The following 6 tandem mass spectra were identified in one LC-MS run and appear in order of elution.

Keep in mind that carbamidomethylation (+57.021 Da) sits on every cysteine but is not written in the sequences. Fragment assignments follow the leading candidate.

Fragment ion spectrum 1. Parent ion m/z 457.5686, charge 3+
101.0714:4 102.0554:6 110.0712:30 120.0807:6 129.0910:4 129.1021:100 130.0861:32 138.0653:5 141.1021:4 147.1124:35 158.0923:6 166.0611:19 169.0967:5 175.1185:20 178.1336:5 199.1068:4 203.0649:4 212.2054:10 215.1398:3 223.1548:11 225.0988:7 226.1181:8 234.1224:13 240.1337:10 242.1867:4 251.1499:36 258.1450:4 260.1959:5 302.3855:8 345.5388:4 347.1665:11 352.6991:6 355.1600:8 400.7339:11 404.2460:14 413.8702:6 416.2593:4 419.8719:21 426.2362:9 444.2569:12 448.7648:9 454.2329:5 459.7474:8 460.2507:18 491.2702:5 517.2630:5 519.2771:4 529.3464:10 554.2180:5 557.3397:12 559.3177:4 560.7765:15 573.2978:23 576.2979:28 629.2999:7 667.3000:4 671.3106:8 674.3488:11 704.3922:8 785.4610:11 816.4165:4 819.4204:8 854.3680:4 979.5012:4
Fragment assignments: [(147.1124, "y1"), (260.1959, "y2"), (404.2460, "y4"), (519.2771, "y5"), (576.2979, "y6"), (704.3922, "y7"), (352.6991, "y7++"), (819.4204, "y8"), (459.7474, "y9++"), (517.2630, "y10++"), (560.7765, "y11++"), (629.2999, "y12++"), (419.8719, "y12+++"), (251.1499, "b2"), (667.3000, "b6"), (129.1021, "y1-H2O"), (130.0861, "y1-NH3"), (242.1867, "y2-H2O"), (223.1548, "a2"), (240.1337, "internal GSI-H2O"), (258.1450, "internal GSI"), (110.0712, "immonium H")]
Possible peptides:
- LHSDVDKGDGSIK, probability 99%
Matched intensity: 54%; Cleavages seen: 11 of 12; Measured neutral mass: 1369.684 Da

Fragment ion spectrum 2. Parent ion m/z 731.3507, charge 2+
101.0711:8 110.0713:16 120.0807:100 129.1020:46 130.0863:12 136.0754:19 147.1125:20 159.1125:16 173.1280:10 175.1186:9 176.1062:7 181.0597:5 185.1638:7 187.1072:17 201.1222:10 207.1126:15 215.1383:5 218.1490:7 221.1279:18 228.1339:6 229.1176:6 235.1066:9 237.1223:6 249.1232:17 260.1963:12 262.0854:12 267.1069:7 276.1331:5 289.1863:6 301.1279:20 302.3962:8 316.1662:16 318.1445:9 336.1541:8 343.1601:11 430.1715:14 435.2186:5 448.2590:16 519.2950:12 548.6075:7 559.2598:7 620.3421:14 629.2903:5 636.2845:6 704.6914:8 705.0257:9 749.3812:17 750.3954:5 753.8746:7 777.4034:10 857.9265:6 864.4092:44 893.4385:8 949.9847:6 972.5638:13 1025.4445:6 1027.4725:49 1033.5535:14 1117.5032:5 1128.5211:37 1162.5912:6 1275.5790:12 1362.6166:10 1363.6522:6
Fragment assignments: [(147.1125, "y1"), (260.1963, "y2"), (448.2590, "y4"), (519.2950, "y5"), (620.3421, "y6"), (749.3812, "y7"), (864.4092, "y8"), (1027.4725, "y9"), (1128.5211, "y10"), (1275.5790, "y11"), (1362.6166, "y12"), (187.1072, "b2"), (435.2186, "b4"), (129.1020, "y1-H2O"), (130.0863, "y1-NH3"), (629.2903, "y11-H2O++"), (316.1662, "b3-H2O"), (159.1125, "a2"), (207.1126, "internal SF-CO"), (221.1279, "internal FT-CO"), (235.1066, "internal SF"), (249.1232, "internal FT"), (318.1445, "internal SFT-H2O"), (336.1541, "internal SFT"), (120.0807, "immonium F"), (136.0754, "immonium Y"), (750.3954, "y7 13C")]
Possible peptides:
- VSFTYDETAGMLK, probability 99%
Matched intensity: 64%; Cleavages seen: 11 of 12; Measured neutral mass: 1460.687 Da

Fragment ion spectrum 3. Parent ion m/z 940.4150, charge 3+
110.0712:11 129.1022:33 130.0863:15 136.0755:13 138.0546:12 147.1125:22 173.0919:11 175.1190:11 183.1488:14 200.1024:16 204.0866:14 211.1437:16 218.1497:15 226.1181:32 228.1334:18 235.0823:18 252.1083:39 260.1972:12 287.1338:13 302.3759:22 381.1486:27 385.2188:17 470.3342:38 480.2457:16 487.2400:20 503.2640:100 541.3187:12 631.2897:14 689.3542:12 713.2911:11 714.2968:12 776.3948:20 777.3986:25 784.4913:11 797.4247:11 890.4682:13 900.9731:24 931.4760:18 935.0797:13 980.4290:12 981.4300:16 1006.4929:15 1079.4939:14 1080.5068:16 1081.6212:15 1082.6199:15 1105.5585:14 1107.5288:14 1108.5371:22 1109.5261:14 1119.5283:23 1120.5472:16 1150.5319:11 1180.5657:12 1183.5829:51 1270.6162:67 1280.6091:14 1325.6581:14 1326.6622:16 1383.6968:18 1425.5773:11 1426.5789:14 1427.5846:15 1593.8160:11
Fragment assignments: [(147.1125, "y1"), (218.1497, "y2"), (1105.5585, "y10"), (1325.6581, "y12"), (252.1083, "b2"), (381.1486, "b3"), (129.1022, "y1-H2O"), (130.0863, "y1-NH3"), (235.0823, "b2-NH3"), (110.0712, "immonium H"), (136.0755, "immonium Y"), (1326.6622, "y12 13C")]
Possible peptides:
- NHEMFEGNDKYEGYCVDLASEIAK, probability 90%
Matched intensity: 19%; Cleavages seen: 6 of 23; Measured neutral mass: 2818.223 Da
Probable co-eluting peptide: QASPLISPLLNDQACPR, 2+, precursor 940.49. Ions: y1 175.1190, b2 200.1024, b3 287.1338, y5 631.2897, y10 1183.5829, y11 1270.6162, y12 1383.6968

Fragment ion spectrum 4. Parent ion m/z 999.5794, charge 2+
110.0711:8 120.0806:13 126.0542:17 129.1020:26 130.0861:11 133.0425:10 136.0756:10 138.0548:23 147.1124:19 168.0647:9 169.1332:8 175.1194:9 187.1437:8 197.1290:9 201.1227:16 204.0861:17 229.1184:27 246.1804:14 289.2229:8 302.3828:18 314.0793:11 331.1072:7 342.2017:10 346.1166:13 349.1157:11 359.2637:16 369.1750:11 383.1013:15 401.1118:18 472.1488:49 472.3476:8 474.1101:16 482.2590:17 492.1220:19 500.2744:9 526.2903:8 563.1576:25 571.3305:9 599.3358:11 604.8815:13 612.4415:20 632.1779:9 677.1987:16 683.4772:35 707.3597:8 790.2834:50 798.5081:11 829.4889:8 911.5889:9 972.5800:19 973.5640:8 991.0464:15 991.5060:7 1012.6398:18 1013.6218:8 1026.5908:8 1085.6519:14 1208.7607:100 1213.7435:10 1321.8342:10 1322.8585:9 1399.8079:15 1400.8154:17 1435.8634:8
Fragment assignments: [(147.1124, "y1"), (246.1804, "y2"), (359.2637, "y3"), (472.3476, "y4"), (972.5800, "y10"), (1085.6519, "y11"), (1213.7435, "y12"), (1399.8079, "y14"), (229.1184, "b2"), (342.2017, "b3"), (500.2744, "b5"), (599.3358, "b6"), (1026.5908, "b10"), (707.3597, "b15++"), (129.1020, "y1-H2O"), (130.0861, "y1-NH3"), (482.2590, "b5-H2O"), (201.1227, "a2"), (991.0464, "precursor-NH3++"), (1400.8154, "y14 13C")]
Possible peptides:
- EVISAVADKLGSGEGLIIVK, probability 99%
Matched intensity: 29%; Cleavages seen: 12 of 19; Measured neutral mass: 1997.144 Da

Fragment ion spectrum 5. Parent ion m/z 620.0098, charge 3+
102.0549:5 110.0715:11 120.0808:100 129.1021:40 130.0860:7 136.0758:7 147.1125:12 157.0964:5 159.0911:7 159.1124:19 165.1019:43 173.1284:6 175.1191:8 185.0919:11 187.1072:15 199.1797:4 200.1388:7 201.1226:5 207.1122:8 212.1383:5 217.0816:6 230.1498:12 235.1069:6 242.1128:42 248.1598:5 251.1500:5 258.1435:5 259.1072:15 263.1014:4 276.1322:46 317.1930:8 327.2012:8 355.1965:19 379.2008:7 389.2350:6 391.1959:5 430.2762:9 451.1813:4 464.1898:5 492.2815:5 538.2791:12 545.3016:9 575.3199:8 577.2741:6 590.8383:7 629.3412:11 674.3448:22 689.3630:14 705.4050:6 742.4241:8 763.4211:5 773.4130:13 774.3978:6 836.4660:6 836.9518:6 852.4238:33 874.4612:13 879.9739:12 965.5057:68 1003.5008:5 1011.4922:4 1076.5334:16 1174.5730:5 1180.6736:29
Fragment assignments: [(147.1125, "y1"), (248.1598, "y2"), (379.2008, "y3"), (492.2815, "y4"), (629.3412, "y5"), (742.4241, "y6"), (1180.6736, "y10"), (590.8383, "y10++"), (705.4050, "y12++"), (836.4660, "y14++"), (879.9739, "y15++"), (187.1072, "b2"), (1003.5008, "b9"), (129.1021, "y1-H2O"), (130.0860, "y1-NH3"), (230.1498, "y2-H2O"), (159.1124, "a2"), (327.2012, "internal TKP"), (451.1813, "internal SFDT"), (110.0715, "immonium H"), (120.0808, "immonium F")]
Possible peptides:
- VSFDTKPDLLLHLMTK, probability 99%
Matched intensity: 38%; Cleavages seen: 11 of 15; Measured neutral mass: 1857.008 Da

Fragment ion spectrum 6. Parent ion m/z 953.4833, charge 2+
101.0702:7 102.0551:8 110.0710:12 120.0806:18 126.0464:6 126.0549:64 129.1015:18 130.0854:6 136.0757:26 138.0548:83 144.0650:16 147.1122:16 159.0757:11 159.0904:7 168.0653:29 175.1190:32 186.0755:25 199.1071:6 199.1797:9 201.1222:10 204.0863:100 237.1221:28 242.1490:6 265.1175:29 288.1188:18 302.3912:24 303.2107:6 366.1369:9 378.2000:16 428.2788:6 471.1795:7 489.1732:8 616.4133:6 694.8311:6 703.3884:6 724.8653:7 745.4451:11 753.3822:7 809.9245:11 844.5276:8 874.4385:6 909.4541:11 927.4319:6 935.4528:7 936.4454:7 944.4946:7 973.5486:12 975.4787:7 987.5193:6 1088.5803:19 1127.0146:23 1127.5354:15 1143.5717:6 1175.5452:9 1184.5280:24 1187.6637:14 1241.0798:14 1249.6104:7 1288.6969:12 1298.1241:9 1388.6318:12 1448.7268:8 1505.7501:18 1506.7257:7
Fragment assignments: [(175.1190, "y1"), (303.2107, "y2"), (616.4133, "y5"), (745.4451, "y6"), (844.5276, "y7"), (973.5486, "y8"), (1088.5803, "y9"), (1187.6637, "y10"), (1288.6969, "y11"), (1448.7268, "y12"), (724.8653, "y12++"), (1505.7501, "y13"), (753.3822, "y13++"), (809.9245, "y14++"), (874.4385, "y15++"), (159.0757, "b2"), (288.1188, "b3"), (944.4946, "precursor-H2O++"), (102.0551, "immonium E")]
Possible peptides:
- SAELGCTVDEVESLIKR, probability 99%
Matched intensity: 22%; Cleavages seen: 13 of 16; Measured neutral mass: 1904.952 Da

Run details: The study's record names Mus musculus and Rattus norvegicus. Sample conditions: material: brain membrane fraction; treatment: none (input membranes); method: Q Exactive HF-X, HCD top25. The proteins had been digested by trypsin. MS/MS fragmentation: HCD.